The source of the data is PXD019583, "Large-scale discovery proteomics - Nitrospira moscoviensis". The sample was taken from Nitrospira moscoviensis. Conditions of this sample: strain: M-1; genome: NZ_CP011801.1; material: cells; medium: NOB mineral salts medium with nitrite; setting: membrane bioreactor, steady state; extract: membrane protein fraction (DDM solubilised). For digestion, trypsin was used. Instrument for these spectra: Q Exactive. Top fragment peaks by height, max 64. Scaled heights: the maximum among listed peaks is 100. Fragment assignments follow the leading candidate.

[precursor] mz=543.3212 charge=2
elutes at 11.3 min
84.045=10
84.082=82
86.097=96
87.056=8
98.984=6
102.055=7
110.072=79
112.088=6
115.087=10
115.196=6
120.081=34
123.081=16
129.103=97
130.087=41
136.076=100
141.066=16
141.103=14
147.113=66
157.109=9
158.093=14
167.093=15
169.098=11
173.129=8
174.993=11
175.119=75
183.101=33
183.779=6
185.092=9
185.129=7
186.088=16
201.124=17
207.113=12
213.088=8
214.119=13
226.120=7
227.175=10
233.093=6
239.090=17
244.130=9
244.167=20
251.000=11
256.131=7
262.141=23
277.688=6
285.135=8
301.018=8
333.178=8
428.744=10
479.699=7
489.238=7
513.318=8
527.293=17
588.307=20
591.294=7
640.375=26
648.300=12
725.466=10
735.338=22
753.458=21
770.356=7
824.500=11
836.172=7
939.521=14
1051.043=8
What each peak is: 147.113 y1 | 262.141 y2 | 333.178 y3 | 527.293 b4 | 640.375 b5 | 753.458 b6 | 824.500 b7 | 939.521 b8 | 129.103 y1-H2O | 130.087 y1-NH3 | 244.130 y2-H2O | 725.466 a6 | 84.045 E-H2O immonium | 84.082 K-NH3 immonium | 86.097 L/I immonium | 102.055 E immonium | 112.088 R-NH3 immonium
Interpretation: LRQELLADK [0.99]
Modifications: none
Theoretical neutral mass: 1084.6241 Da
Error: +3.5 ppm
Share of listed intensity explained: 42%
Backbone bonds with an ion: 5 of 8
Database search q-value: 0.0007
Species: Nitrospira moscoviensis
Order not fixed by the main ion series: L1-E4